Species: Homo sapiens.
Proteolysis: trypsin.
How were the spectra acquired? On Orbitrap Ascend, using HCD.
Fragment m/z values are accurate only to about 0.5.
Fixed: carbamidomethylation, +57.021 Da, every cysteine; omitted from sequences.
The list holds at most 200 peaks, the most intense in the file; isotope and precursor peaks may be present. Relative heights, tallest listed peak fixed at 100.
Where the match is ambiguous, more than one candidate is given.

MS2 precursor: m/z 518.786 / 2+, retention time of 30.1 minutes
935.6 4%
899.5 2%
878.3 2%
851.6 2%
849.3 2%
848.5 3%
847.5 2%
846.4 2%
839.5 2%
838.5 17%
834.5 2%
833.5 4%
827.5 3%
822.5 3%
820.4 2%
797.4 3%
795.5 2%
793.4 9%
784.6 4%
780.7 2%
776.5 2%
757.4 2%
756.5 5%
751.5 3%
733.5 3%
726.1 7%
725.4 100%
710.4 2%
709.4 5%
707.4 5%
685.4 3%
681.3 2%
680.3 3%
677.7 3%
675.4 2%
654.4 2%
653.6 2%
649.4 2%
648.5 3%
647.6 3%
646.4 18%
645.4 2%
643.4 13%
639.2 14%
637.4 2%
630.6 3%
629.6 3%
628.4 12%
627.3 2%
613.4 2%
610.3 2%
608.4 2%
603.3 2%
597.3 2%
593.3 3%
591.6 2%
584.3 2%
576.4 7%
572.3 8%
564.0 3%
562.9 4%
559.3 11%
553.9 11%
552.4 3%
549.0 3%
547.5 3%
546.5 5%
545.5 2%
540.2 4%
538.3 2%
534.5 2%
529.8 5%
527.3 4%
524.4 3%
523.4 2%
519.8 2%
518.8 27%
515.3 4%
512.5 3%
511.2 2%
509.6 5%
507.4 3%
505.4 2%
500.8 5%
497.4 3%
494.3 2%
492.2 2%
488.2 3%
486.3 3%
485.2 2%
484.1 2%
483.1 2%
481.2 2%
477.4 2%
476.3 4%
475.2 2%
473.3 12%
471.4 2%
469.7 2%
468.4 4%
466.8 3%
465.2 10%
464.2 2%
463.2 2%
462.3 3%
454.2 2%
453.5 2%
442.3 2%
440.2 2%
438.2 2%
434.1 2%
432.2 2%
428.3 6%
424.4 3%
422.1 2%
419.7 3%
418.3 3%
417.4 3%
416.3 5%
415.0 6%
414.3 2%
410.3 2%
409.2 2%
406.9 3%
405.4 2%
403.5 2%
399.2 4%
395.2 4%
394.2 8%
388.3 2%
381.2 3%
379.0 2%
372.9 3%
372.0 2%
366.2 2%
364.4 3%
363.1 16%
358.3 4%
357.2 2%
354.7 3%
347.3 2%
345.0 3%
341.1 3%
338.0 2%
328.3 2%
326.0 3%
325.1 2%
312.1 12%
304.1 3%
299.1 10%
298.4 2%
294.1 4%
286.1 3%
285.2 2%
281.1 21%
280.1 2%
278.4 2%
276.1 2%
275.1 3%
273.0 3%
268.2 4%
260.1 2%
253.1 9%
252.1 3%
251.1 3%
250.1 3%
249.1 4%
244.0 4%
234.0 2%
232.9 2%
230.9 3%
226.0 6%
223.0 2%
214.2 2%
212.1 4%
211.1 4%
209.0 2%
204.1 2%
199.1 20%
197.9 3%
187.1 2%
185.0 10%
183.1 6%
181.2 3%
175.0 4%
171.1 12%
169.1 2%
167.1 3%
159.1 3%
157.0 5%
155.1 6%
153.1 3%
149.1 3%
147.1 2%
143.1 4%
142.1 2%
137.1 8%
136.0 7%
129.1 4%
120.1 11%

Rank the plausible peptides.
TPLPTVNER(+10) (prob. 0.99)

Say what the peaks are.
y1 = 185.0 | y3 = 428.3 | y5 = 628.4 | y6 = 725.4 | y6^2 = 363.1 | y7 = 838.5 | b2 = 199.1 | b3 = 312.1 | a2 = 171.1 | y5 iso1 = 629.6 | y7 iso1 = 839.5